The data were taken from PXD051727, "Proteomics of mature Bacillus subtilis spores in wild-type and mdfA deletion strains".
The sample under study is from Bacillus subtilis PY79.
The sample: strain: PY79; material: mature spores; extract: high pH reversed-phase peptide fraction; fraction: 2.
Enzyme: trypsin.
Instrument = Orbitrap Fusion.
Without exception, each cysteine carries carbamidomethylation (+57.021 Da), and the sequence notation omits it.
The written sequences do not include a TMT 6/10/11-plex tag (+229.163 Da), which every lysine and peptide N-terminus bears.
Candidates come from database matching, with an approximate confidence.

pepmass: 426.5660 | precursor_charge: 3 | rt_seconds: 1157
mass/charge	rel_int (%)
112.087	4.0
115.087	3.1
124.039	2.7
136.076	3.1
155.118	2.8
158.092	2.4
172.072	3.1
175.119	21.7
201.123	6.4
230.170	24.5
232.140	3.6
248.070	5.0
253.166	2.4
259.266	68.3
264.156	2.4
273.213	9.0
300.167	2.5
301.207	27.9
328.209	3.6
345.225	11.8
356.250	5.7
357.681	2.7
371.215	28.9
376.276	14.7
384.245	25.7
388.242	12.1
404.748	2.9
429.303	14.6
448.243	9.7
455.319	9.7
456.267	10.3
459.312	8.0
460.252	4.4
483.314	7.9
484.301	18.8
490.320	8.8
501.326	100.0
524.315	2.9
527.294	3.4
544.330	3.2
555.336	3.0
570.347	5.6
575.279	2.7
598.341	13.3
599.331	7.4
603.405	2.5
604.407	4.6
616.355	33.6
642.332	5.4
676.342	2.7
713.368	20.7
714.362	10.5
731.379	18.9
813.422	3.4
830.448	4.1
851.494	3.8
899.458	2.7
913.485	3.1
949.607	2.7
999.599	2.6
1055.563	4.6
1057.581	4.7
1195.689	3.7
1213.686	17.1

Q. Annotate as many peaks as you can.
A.
y(4)	501.33
y(5)	616.36
y(3)-NH3	371.22
b(1)	301.21
b(2)-CH4SO	384.25
tag ion	230.17
y(1)	175.12
y(6)-H2O	713.37
y(6)	731.38
y(4)-NH3	484.30
y(5)-H2O	598.34
y(3)	388.24
b(2)	448.24
a(1)	273.21
y(4)-H2O	483.31
y(5)-NH3	599.33
y(7)	830.45
imm. R-NH3	112.09
y(7)-NH3	813.42
y(8)-CH4SO	913.49
y(6)-NH3²⁺	357.68
y(5)-NH3²⁺	300.17
y(1)-NH3	158.09

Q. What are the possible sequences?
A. AM(ox)VN(deam)DIGRR
ID confidence: firm

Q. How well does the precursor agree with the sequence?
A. Expected m/z 426.5660; deviation +0.1 ppm.

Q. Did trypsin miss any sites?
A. n = 1; after R8.